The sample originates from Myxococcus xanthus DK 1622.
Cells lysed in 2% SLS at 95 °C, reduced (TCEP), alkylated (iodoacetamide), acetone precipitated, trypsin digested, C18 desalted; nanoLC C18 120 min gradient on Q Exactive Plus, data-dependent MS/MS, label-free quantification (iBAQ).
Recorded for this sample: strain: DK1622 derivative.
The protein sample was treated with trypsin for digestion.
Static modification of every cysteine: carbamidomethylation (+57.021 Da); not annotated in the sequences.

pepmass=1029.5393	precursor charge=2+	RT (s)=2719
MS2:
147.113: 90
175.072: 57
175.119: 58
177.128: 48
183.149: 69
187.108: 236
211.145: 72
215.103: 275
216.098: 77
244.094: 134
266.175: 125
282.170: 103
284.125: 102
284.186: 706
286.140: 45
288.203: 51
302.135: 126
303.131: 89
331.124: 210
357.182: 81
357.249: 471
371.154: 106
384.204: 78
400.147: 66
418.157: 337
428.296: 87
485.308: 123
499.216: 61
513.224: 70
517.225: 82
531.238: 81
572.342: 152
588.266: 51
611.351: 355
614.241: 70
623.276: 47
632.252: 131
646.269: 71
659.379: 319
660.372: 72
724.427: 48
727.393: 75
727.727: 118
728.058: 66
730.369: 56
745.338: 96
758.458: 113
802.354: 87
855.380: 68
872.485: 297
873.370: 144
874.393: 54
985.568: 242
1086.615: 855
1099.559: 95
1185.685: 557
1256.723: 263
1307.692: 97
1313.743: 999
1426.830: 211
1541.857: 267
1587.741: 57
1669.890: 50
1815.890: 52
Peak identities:
mz,ion
147.11,y1
357.25,y3
485.31,y5
572.34,y6
659.38,y7
872.49,y9
985.57,y10
1086.62,y11
1185.69,y12
1256.72,y13
1313.74,y14
1426.83,y15
1541.86,y16
215.10,b2
302.14,b3
517.23,b5
632.25,b6
745.34,b7
802.35,b8
284.13,b3-18
371.15,b4-18
499.22,b5-18
614.24,b6-18
855.38,b9-18
187.11,a2
175.07,internal-SS
183.15,internal-PI-28
211.15,internal-PI
216.10,internal-SQ
244.09,internal-QD
286.14,internal-DLG
303.13,internal-SSQ
331.12,internal-SQD
418.16,internal-SSQD
Rank 1: DVSSQDLGAVTLNVSSGAPIK
Confidence in the match: very high, 99%
Next best: nothing close
Mods: none; Formula: C87H148N24O33; Calculated mass: 2057.0641 Da; Error: -0.0 ppm; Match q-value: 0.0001; Protein match: Oligopeptide transporter, OPT family (MXAN_3356, Q1D720); Species: Myxococcus xanthus; Residues whose order the peaks leave open: D1-V2, S4-Q5, N13-V14, G17-A18, P19-I20